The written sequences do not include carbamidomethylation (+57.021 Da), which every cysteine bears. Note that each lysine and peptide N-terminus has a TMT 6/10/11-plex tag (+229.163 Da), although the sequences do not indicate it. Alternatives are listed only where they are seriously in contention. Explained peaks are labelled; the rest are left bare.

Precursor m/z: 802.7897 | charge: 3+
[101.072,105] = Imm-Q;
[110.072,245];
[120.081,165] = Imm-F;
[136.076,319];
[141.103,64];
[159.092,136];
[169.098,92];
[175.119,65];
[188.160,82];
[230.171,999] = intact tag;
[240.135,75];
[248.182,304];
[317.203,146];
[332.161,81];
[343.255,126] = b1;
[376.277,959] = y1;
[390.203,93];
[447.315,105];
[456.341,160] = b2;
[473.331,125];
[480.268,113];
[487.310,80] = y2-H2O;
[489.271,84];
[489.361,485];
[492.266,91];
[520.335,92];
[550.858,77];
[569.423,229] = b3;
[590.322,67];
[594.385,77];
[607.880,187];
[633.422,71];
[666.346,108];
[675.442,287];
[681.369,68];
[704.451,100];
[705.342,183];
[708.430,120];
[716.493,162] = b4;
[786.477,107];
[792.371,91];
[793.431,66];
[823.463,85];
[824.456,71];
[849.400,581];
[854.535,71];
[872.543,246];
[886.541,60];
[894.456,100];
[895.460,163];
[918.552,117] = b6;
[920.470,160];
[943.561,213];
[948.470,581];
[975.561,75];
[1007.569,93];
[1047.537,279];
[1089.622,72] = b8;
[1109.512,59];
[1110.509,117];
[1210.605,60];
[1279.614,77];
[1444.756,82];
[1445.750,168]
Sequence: LLLFSDGNSQGATP(ox)AAIEK (0.35); else other (0.65)
Neutral mass: 2405.347 Da

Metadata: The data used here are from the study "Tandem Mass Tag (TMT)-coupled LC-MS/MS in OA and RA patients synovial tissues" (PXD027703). The sample was sourced from Homo sapiens. Synovial tissue lysed in SDT buffer (SDS, Tris, DTT), trypsin digestion, TMT labelling, high pH reversed-phase fractionation into fractions, LC-MS/MS on Q Exactive. Recorded for this sample: run type: fraction series; material: synovial tissue; mixed groups: rheumatoid arthritis pools and osteoarthritis pools; extract: high pH reversed-phase peptide fraction. Digest: trypsin. The measurements used Q Exactive as the mass spectrometer and HCD for fragmentation.